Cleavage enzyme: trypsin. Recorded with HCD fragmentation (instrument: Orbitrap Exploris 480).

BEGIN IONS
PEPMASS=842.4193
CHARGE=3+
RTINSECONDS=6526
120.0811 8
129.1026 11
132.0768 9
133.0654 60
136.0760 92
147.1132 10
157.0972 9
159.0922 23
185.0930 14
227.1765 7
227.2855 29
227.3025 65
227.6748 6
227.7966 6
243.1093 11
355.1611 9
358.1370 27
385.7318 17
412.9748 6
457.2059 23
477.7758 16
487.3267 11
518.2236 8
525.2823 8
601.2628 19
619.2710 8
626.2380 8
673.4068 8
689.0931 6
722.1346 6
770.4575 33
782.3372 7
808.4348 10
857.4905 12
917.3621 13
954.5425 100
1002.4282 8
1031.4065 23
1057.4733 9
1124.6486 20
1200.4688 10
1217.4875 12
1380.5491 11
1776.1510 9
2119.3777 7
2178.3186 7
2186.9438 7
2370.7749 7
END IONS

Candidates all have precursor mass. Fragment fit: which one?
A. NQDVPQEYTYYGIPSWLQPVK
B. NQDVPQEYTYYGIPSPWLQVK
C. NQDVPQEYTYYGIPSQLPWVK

B, which is NQDVPQEYTYYGIPSPWLQVK.

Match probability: 99%
Annotation: 129.1026 = y1-18; 136.0760 = imm Y; 147.1132 = y1; 157.0972 = internal PS-28; 159.0922 = imm W; 185.0930 = internal PS; 243.1093 = b2; 355.1611 = internal PQE; 358.1370 = b3; 385.7318 = y6^2; 457.2059 = b4; 477.7758 = y8^2; 487.3267 = y4; 518.2236 = internal PQEY; 525.2823 = internal PWLQ; 619.2710 = internal PQEYT; 673.4068 = y5; 770.4575 = y6; 782.3372 = internal PQEYTY; 857.4905 = y7; 954.5425 = y8; 1124.6486 = y10